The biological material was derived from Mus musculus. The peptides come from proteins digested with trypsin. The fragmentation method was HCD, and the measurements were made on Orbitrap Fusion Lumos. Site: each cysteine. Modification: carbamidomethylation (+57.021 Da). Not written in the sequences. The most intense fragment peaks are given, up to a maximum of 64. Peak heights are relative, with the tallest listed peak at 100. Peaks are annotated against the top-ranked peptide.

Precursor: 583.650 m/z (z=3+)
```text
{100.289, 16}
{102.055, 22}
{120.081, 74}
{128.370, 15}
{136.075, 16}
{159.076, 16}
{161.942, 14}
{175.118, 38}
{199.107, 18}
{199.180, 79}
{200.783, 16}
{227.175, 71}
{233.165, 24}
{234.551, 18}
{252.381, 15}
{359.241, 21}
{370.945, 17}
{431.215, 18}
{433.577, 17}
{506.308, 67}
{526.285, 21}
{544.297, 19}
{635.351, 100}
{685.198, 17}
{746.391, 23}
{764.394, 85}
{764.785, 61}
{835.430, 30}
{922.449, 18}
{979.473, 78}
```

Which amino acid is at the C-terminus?
Arginine, i.e. R.

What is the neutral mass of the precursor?
The expression (m/z − 1.00728) × 3 evaluates to 1747.928 Da.

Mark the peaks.
Imm-E = 102.055, Imm-F = 120.081, SA internal = 159.076, y1 = 175.118, a2 = 199.180, b2 = 227.175, y3 = 359.241, LTSE internal = 431.215, y4 = 506.308, b5-H2O = 526.285, b5 = 544.297, y5 = 635.351, y6 = 764.394, y7 = 835.430

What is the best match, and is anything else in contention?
{"LLTSEILGSAEEFLAR": "99%"}

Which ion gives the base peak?
The ion at m/z 635.351 is y5, corresponding to the last 5 residues (EFLAR), charge 1+.